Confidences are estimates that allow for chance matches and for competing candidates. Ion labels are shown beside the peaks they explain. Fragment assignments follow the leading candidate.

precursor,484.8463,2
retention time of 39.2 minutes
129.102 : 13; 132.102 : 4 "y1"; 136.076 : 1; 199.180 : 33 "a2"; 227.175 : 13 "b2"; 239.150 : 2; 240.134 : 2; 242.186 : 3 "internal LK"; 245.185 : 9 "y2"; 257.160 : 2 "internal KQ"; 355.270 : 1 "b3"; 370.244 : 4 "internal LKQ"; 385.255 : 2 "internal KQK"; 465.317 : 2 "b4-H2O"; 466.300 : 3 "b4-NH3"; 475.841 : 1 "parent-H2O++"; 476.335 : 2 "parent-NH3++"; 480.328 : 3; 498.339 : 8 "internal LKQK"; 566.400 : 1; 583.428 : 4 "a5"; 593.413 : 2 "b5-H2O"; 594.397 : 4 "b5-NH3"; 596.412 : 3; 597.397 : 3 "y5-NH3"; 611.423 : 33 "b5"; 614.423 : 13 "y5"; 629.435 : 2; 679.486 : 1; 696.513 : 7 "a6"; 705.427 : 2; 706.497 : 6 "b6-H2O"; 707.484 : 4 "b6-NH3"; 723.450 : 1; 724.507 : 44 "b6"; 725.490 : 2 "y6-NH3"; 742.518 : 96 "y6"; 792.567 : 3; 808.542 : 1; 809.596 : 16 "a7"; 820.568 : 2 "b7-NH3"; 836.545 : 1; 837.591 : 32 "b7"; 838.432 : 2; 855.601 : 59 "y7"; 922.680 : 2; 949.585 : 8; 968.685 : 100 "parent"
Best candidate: ILKQKLLL (0.70) / IIKQKLIL (0.30)
Neutral mass: 967.678 Da

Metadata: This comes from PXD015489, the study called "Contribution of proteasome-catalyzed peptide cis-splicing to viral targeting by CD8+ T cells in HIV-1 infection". Biological source: Homo sapiens. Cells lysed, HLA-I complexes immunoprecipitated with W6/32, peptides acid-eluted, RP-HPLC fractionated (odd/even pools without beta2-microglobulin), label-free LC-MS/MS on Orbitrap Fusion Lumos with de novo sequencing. The sample: strain: C8166; material: T cell line cells; treatment: uninfected; extract: HLA class I-bound peptides (W6/32 immunoprecipitation). Undigested sample; no protease applied. MS/MS acquired on Orbitrap Fusion Lumos.